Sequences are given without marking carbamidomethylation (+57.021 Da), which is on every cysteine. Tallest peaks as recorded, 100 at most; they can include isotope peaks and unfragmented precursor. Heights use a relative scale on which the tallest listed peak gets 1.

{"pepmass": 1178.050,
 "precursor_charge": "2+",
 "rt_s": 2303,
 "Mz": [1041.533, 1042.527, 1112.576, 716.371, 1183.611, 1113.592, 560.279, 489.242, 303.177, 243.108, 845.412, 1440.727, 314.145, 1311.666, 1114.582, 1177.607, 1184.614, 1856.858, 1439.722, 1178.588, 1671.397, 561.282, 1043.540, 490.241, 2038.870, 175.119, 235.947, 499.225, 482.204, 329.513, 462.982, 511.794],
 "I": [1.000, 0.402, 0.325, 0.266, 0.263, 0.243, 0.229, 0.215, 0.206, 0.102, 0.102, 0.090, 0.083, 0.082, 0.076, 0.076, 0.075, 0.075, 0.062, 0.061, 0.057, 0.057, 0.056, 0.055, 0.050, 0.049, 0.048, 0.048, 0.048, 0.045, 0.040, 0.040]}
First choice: NQANACQQQQAAPVEGVAGEQR isolated at M+1 (85%)
Mods: only the fixed ones; Calculated mass: 2353.0829 Da; Matched intensity: 73%; Cleavages seen: 14 of 21; Source protein: Spectrin alpha chain, erythrocytic 1 (SPTA1, P02549); Taxon: Homo sapiens
Ion assignments: 1041.533 is y10; 1112.576 is y11; 716.371 is y7; 1183.611 is y12; 560.279 is y5; 489.242 is y4; 303.177 is y2; 243.108 is b2; 845.412 is y8; 1440.727 is y14 isotope; 314.145 is b3; 1311.666 is y13; 1184.614 is y12 isotope; 1439.722 is y14; 561.282 is y5 isotope; 490.241 is y4 isotope; 175.119 is y1; 499.225 is b5; 482.204 is b5-NH3

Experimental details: The sample was prepared from Homo sapiens. The sample: material: erythroid cells differentiated from umbilical cord blood; fraction: SCX fraction 2; method: label-free, Q Exactive. The protein sample was treated with trypsin for digestion. The technique used to fragment the peptides was HCD.